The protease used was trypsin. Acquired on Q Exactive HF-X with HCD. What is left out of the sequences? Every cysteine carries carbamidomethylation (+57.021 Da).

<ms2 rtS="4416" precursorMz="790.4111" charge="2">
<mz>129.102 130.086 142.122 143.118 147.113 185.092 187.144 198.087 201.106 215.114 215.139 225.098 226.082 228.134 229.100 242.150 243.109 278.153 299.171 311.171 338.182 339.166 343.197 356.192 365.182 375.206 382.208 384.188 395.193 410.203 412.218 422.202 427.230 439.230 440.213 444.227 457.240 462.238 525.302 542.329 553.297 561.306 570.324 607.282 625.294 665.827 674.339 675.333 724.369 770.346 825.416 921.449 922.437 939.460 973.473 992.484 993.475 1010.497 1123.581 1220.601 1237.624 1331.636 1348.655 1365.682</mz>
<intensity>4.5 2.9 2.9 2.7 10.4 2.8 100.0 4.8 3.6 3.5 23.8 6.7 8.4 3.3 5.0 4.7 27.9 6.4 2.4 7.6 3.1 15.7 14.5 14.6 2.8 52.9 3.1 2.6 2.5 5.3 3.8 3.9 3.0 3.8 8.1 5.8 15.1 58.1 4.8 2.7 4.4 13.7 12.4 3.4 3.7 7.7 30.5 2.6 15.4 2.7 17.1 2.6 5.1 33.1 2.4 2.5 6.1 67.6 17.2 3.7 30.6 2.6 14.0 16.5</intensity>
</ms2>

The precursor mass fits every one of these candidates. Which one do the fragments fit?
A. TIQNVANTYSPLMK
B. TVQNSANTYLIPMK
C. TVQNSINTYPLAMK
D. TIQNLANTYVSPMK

D: TIQNLANTYVSPMK. Matched b and y ions: 8 for A, 3 for B, 3 for C and 16 for D.

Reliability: near certain
Peaks accounted for: 129.102 is y1-H2O, 130.086 is y1-NH3, 147.113 is y1, 185.092 is internal-SP, 187.144 is a2, 201.106 is internal-PM-CO, 215.114 is internal-QN-CO, 215.139 is b2, 228.134 is internal-NL, 229.100 is internal-PM, 242.150 is internal-IQ, 243.109 is internal-QN, 278.153 is y2, 299.171 is internal-NLA, 343.197 is b3, 356.192 is internal-IQN, 375.206 is y3, 427.230 is internal-QNLA, 439.230 is b4-H2O, 440.213 is b4-NH3, 444.227 is y4-H2O, 457.240 is b4, 462.238 is y4, 542.329 is a5, 553.297 is b5-NH3, 561.306 is y5, 570.324 is b5, 674.339 is y12-H2O++, 724.369 is y6, 825.416 is y7, 921.449 is y8-H2O, 922.437 is y8-NH3, 939.460 is y8, 992.484 is y9-H2O, 993.475 is y9-NH3, 1010.497 is y9, 1123.581 is y10, 1220.601 is y11-NH3, 1237.624 is y11, 1348.655 is y12-NH3, 1365.682 is y12